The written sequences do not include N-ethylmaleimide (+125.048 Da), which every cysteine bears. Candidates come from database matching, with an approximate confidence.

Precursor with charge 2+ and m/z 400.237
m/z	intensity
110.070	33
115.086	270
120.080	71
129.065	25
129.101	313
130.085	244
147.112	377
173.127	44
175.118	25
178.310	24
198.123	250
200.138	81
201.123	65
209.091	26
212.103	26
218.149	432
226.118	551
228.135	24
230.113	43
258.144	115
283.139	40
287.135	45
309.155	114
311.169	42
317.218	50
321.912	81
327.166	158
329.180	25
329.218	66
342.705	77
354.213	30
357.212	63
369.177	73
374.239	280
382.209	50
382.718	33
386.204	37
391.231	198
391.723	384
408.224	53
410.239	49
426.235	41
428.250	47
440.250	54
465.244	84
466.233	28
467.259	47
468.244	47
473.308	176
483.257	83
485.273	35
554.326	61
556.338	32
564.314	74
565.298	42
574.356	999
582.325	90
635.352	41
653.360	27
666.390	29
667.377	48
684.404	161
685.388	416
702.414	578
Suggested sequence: PQTVGVAK
Estimated confidence: 0.99
Calculated monoisotopic mass: 798.4600 Da
Bond coverage: 7 of 7
Observed mass: 798.459 Da
Residues the ladder does not order: none
Peaks accounted for:
ion	m/z
y1-H2O	129.101
y1-NH3	130.085
y1	147.112
a2	198.123
y2-H2O	200.138
y2-NH3	201.123
b2-NH3	209.091
internal QT-H2O	212.103
y2	218.149
b2	226.118
internal GVA	228.135
internal QT	230.113
internal TVG	258.144
b3-H2O	309.155
internal QTV-H2O	311.169
y3	317.218
b3	327.166
internal QTV	329.180
y7-H2O++	342.705
y4-NH3	357.212
y4	374.239
internal QTVG	386.204
prec-H2O++	391.231
prec-NH3++	391.723
b4-H2O	408.224
b4	426.235
b5-H2O	465.244
b5-NH3	466.233
y5	473.308
b5	483.257
a6	554.326
b6-H2O	564.314
b6-NH3	565.298
y6	574.356
b6	582.325
b7-H2O	635.352
b7	653.360
y7-H2O	684.404
y7-NH3	685.388
y7	702.414

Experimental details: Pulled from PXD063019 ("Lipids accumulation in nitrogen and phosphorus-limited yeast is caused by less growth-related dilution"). Species listed for the study: Yarrowia lipolytica and Rhodotorula toruloides. Sample details: strain: IFO0880; material: cells; method: label-free data-dependent acquisition, Orbitrap Fusion Lumos. Digestion protease: trypsin. Fragmentation was carried out by HCD.